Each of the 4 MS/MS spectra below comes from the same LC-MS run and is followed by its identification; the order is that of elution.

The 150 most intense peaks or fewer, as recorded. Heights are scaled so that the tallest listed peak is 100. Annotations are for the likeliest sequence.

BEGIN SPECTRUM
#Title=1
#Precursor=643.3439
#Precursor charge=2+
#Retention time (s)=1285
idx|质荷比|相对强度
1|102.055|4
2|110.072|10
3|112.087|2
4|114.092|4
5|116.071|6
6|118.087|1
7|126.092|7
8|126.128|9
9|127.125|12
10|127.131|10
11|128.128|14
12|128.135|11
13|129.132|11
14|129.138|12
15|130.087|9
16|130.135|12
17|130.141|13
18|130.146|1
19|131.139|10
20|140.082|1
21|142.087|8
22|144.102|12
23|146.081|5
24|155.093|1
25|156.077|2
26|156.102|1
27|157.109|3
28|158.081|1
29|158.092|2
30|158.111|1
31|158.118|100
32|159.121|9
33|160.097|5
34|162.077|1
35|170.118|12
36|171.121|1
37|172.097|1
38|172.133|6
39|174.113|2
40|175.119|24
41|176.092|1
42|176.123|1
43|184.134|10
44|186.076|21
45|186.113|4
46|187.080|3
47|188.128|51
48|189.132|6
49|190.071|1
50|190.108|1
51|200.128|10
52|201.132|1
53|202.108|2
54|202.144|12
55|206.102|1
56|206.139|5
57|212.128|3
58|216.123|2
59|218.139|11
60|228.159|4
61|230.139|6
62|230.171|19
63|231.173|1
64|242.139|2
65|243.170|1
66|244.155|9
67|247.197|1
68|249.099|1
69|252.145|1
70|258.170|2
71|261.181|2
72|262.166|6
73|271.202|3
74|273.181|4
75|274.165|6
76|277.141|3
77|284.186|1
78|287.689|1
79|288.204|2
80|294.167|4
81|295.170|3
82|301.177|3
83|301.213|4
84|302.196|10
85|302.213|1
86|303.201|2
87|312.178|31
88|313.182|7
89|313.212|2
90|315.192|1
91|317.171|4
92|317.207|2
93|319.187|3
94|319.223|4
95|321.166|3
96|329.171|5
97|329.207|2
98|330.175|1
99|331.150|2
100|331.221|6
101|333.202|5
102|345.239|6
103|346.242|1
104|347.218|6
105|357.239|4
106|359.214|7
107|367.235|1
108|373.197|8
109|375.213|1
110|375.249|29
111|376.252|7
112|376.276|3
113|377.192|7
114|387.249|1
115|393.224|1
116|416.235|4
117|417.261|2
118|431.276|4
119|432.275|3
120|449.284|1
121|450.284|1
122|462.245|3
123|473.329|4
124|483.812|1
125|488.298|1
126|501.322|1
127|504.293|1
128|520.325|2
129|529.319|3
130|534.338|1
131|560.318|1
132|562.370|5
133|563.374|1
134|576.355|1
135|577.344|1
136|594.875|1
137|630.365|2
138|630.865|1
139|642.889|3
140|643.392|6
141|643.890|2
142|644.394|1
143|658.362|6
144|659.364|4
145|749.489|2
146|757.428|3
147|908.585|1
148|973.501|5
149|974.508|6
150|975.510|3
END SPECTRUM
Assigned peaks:
y_1 +R 175.12
y_2 +H 312.18
b_1 +[TMT6plex]-E 359.21
b_2 +G 416.24
b_3 +L 529.32
b_4 +E 658.36
b_5 +V 757.43
b_7 +TD 973.50
y_1-H2O 157.11
y_1-NH3 158.09
y_2-H2O 294.17
a_1 331.22
a_3 501.32
a_4 630.37
immonium E 102.06
immonium H 110.07
immonium R-NH3 112.09
cleaved tag 230.17
reporter 126.13
reporter 127.13
reporter 127.13
reporter 128.13
reporter 128.14
reporter 129.13
reporter 129.14
reporter 130.14
reporter 130.14
reporter 130.15
reporter 131.14
y_1 isotope 176.12
cleaved tag isotope 231.17
y_2 isotope 313.18
b_4 isotope 659.36
b_7 isotope 974.51
b_7 2nd isotope 975.51
Rank 1: [TMT6plex]-EGLEVTDHR at M+1 (confidence 0.99)
Theoretical neutral mass: 1283.6673 Da
Measured neutral mass: 1284.673 Da (M+1 peak)

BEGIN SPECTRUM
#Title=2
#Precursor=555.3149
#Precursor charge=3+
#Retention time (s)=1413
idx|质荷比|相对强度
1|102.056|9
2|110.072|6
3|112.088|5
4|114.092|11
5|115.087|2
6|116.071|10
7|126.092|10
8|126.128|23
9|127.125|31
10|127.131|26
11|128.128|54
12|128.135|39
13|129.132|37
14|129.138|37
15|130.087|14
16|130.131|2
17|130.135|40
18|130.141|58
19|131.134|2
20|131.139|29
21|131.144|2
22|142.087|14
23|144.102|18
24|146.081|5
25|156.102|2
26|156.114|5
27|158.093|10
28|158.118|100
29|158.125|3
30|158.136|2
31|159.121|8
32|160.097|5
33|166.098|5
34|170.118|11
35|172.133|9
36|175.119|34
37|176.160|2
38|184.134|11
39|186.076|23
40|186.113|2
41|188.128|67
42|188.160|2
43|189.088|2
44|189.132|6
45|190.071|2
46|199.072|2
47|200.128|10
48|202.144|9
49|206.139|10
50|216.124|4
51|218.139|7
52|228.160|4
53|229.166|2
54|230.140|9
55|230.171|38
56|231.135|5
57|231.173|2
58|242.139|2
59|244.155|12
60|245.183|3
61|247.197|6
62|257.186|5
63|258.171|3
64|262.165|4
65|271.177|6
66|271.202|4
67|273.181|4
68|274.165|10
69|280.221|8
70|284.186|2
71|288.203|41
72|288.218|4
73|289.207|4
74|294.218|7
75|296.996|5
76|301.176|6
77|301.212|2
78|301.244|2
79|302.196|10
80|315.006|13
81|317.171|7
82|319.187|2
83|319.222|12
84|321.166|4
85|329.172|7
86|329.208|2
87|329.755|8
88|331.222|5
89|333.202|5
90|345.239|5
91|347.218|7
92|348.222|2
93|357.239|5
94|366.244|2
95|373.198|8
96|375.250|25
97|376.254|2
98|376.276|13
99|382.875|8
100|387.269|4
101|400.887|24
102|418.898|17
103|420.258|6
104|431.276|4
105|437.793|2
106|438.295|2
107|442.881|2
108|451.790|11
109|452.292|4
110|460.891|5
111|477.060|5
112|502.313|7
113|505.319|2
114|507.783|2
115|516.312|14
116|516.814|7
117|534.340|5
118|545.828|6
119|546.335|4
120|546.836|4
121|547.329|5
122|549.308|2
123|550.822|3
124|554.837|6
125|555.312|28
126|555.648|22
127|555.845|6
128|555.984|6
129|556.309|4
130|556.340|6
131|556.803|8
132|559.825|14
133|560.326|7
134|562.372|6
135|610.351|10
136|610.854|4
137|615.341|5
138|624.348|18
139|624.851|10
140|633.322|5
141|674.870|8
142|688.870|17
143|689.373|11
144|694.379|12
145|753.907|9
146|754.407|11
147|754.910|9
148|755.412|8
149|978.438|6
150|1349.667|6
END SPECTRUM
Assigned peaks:
y_1 +R 175.12
y_2 +L 288.20
y_5 +SEE 633.32
y_8 +SEE 978.44
b_1++ +[TMT6plex]-K[TMT6plex] 294.22
b_3++ +VS 387.27
b_4++ +E 451.79
b_5++ +E 516.31
b_6++ +S 559.83
b_7++ +E 624.35
b_8++ +E 688.87
y_1-NH3 158.09
y_2-NH3 271.18
b_6-H2O++ 550.82
b_7-H2O++ 615.34
parent-H2O+++ 549.31
parent+++ 555.31
immonium E 102.06
immonium R-NH3 112.09
cleaved tag 230.17
reporter 126.13
reporter 127.13
reporter 127.13
reporter 128.13
reporter 128.14
reporter 129.13
reporter 129.14
reporter 130.13
reporter 130.14
reporter 130.14
reporter 131.13
reporter 131.14
reporter 131.14
cleaved tag isotope 231.17
y_2 isotope 289.21
b_4++ isotope 452.29
b_5++ isotope 516.81
parent+++ isotope 555.65
parent+++ 2nd isotope 555.98
b_6++ isotope 560.33
b_7++ isotope 624.85
b_8++ isotope 689.37
Rank 1: [TMT6plex]-K[TMT6plex]VSEESEELR (confidence 0.99)
Theoretical neutral mass: 1662.9194 Da
Measured neutral mass: 1662.923 Da
Cleavage: one end was not made by the enzyme

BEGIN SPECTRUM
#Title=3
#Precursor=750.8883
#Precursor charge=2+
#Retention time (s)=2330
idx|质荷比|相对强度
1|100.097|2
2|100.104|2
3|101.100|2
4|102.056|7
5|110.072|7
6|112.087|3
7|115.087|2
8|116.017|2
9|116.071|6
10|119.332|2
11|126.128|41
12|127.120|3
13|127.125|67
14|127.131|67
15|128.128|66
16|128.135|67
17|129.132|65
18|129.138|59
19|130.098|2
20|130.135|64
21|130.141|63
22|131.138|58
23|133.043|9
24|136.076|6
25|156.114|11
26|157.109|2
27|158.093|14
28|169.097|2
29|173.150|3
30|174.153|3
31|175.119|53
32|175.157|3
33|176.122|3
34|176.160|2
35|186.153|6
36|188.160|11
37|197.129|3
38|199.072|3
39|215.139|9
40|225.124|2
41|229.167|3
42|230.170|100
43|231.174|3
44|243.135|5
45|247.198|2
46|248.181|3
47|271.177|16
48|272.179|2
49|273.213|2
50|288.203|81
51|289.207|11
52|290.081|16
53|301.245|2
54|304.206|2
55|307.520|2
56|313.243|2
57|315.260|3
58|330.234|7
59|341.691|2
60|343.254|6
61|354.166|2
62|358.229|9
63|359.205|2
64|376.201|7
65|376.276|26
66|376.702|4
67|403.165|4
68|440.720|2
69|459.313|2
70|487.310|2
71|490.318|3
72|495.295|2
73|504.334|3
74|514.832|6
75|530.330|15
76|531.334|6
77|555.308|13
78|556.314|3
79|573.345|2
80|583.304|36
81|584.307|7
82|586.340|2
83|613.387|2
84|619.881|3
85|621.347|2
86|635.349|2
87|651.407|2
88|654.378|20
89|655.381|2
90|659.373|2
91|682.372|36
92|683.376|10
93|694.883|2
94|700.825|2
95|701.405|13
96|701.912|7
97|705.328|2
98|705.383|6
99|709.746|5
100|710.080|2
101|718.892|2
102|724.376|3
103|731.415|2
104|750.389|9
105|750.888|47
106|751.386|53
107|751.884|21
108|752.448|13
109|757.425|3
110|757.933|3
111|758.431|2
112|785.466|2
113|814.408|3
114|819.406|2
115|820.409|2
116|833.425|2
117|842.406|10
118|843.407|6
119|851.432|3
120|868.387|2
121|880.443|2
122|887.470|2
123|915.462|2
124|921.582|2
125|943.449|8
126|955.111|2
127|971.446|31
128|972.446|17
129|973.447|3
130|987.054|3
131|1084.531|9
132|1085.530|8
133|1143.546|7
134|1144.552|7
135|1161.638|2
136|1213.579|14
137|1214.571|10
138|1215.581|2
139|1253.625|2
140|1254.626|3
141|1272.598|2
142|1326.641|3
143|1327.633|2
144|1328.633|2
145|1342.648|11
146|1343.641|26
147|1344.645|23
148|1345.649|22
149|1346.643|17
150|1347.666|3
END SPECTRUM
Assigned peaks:
y_1 +R 175.12
y_2 +I 288.20
y_4 +LE 530.33
y_5 +E 659.37
y_6 +C[Carbamidomethyl] 819.41
y_10 1143.55
b_1 +[TMT6plex]-Q 358.23
b_4 +D[Dehydrated]GA 583.30
b_5 +V 682.37
b_6 +C[Carbamidomethyl] 842.41
b_7 +E 971.45
b_8 +L 1084.53
b_9 +E 1213.58
y_1-H2O 157.11
y_1-NH3 158.09
y_2-NH3 271.18
a_1 330.23
a_4 555.31
a_5 654.38
a_6 814.41
a_7 943.45
parent++ 750.89
EL-CO internal 215.14
EL-H2O internal 225.12
EL internal 243.14
C[Carbamidomethyl]E internal 290.08
C[Carbamidomethyl]EL internal 403.17
immonium E 102.06
immonium R-NH3 112.09
immonium C(cam) 133.04
cleaved tag 230.17
reporter 126.13
reporter 127.12
reporter 127.13
reporter 127.13
reporter 128.13
reporter 128.14
reporter 129.13
reporter 129.14
reporter 130.14
reporter 130.14
reporter 131.14
y_1 isotope 176.12
cleaved tag isotope 231.17
y_2-NH3 isotope 272.18
y_2 isotope 289.21
y_4 isotope 531.33
a_4 isotope 556.31
b_4 isotope 584.31
a_5 isotope 655.38
b_5 isotope 683.38
parent++ isotope 751.39
parent++ 2nd isotope 751.88
b_6 isotope 843.41
b_7 isotope 972.45
b_7 2nd isotope 973.45
b_8 isotope 1085.53
y_10 isotope 1144.55
Rank 1: [TMT6plex]-QD[Dehydrated]GAVC[Carbamidomethyl]ELEIR (confidence 0.85); alternatively other (confidence 0.15)
Theoretical neutral mass: 1499.7605 Da
Measured neutral mass: 1499.762 Da

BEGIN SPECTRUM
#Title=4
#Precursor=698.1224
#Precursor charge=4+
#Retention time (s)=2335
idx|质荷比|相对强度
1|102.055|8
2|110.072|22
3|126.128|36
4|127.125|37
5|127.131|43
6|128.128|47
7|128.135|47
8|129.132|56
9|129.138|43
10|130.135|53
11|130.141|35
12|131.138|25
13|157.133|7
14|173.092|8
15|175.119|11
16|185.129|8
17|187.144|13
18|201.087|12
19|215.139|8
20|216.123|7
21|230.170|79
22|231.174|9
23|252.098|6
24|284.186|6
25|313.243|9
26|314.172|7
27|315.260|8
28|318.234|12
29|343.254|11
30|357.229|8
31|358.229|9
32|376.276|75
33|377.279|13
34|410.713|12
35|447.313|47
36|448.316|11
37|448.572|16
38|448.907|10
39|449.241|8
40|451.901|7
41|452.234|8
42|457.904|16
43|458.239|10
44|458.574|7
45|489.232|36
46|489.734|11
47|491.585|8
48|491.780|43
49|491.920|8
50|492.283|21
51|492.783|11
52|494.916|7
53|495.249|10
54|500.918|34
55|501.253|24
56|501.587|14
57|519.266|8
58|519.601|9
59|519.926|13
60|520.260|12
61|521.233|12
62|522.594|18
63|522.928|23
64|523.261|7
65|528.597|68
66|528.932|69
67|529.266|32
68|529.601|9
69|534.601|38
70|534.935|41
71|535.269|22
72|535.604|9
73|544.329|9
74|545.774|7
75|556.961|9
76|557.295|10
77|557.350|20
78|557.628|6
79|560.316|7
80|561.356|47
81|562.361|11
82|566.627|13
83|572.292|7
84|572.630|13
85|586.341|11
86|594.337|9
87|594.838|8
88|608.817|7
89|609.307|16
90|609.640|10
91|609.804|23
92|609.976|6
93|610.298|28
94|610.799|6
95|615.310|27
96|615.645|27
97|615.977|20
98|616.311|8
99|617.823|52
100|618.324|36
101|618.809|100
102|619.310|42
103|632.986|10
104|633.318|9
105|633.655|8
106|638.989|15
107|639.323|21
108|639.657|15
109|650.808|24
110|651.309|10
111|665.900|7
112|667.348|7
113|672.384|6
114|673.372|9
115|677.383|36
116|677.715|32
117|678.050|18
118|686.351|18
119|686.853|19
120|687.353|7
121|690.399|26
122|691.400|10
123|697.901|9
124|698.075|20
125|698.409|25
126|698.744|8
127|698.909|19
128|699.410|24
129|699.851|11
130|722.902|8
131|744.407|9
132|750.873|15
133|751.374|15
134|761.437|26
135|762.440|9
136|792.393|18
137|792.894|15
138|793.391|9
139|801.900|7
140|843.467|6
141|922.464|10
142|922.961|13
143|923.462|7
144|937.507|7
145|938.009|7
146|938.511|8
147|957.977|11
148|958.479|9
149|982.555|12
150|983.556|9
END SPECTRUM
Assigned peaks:
y_1 +K[TMT6plex] 376.28
y_2 +A 447.31
y_3 +N 561.36
y_4 +E 690.40
y_5 +A 761.44
y_13+++ 557.30
b_1 +[TMT6plex]-I 343.25
b_3 +VD 557.35
b_4++ +R 357.23
b_7 +PGD 982.56
b_7++ 491.78
b_9++ +HD 617.82
b_10++ +H 686.35
b_10+++ 457.90
b_11++ +E 750.87
b_11+++ 500.92
b_12+++ +T 534.60
b_13+++ +L 572.29
b_14++ +E 922.46
b_14+++ 615.31
b_15++ +A 957.98
b_15+++ 638.99
y_3-NH3 544.33
y_4-H2O 672.38
y_4-NH3 673.37
y_5-NH3 744.41
b_9-H2O++ 608.82
b_9-NH3++ 609.31
b_12-H2O++ 792.39
a_1 315.26
AI-CO internal 157.13
EA-CO internal 173.09
AI internal 185.13
TL-CO internal 187.14
EA internal 201.09
TL internal 215.14
LEA internal 314.17
immonium E 102.06
immonium H 110.07
cleaved tag 230.17
reporter 126.13
reporter 127.13
reporter 127.13
reporter 128.13
reporter 128.14
reporter 129.13
reporter 129.14
reporter 130.14
reporter 130.14
reporter 131.14
cleaved tag isotope 231.17
y_1 isotope 377.28
y_2 isotope 448.32
b_10+++ isotope 458.24
b_10+++ 2nd isotope 458.57
b_7++ isotope 492.28
b_7++ 2nd isotope 492.78
b_11+++ isotope 501.25
b_11+++ 2nd isotope 501.59
b_12+++ isotope 534.94
b_12+++ 2nd isotope 535.27
b_12+++ 3rd isotope 535.60
y_13+++ isotope 557.63
y_3 isotope 562.36
b_13+++ isotope 572.63
b_9-NH3++ isotope 609.80
b_14+++ isotope 615.65
b_14+++ 2nd isotope 615.98
b_14+++ 3rd isotope 616.31
b_9++ isotope 618.32
b_15+++ isotope 639.32
b_15+++ 2nd isotope 639.66
b_10++ isotope 686.85
b_10++ 2nd isotope 687.35
y_4 isotope 691.40
b_11++ isotope 751.37
y_5 isotope 762.44
b_12-H2O++ isotope 792.89
b_12-H2O++ 2nd isotope 793.39
b_14++ isotope 922.96
b_14++ 2nd isotope 923.46
b_15++ isotope 958.48
b_7 isotope 983.56
Rank 1: [TMT6plex]-IVDRPGDHDHETLEAIAENAK[TMT6plex] at M+1 (confidence 0.99)
Theoretical neutral mass: 2787.4557 Da
Measured neutral mass: 2788.460 Da (M+1 peak)

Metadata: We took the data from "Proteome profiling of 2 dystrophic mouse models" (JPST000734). Origin (species): Mus musculus. Conditions of this sample: strain: C57BL/6 background; material: tibialis anterior muscle; health: mixed: healthy and Duchenne muscular dystrophy models; time: 16 weeks of age; multiplexed genotypes: wild type, mdx, mdx52 (3 mice each); fraction: IEF fraction 51. The peptides result from digestion with trypsin. Instrument: Q Exactive, HCD.